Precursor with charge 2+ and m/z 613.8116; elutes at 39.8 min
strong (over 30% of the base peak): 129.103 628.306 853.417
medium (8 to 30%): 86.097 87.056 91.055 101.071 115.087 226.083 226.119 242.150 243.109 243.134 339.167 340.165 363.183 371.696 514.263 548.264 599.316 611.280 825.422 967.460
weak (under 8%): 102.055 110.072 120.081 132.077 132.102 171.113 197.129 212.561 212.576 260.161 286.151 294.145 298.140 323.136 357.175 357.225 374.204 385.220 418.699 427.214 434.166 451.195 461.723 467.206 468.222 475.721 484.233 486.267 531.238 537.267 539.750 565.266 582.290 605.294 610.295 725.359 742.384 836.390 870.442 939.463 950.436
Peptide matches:
1) REVENPQNQL - near certain, 99%
Mods: none; Chemical formula: C50H83N17O19; Monoisotopic mass: 1225.6051 Da; Precursor mass error: +2.9 ppm; Backbone bonds with an ion: 8 of 9; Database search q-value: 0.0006; Protein: Epsilon-sarcoglycan (SGCE, O43556); Protein positions: 237-246; Residues the ladder does not order: R1-E2
Fragment ions:
86.097,imm(L/I)
87.056,imm(N)
101.071,imm(Q)
102.055,imm(E)
132.102,y1
226.119,int. PQ
242.150,y2-H2O
243.109,int. QN
243.134,y2-NH3
260.161,y2
286.151,b2
357.175,y3-NH3
357.225,a3
363.183,b6^2
374.204,y3
385.220,b3
418.699,b7-NH3^2
427.214,b7^2
468.222,int. PQNQ
475.721,b8-NH3^2
484.233,b8^2
486.267,a4
514.263,b4
539.750,b9-NH3^2
548.264,b9^2
582.290,y5-NH3
599.316,y5
605.294,precursor-NH3^2
610.295,b5-H2O
611.280,b5-NH3
628.306,b5
725.359,b6
825.422,a7
836.390,b7-NH3
853.417,b7
939.463,a8
950.436,b8-NH3
967.460,b8

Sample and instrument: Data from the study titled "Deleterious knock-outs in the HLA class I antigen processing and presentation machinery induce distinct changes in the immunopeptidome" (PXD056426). This sample is of Homo sapiens origin. Experimental condition: strain: HAP1; material: cultured cells; extract: HLA class I immunopeptides (W6/32 immunoprecipitation). No protease was used to prepare these peptides. Run on Q Exactive HF, fragmented with HCD.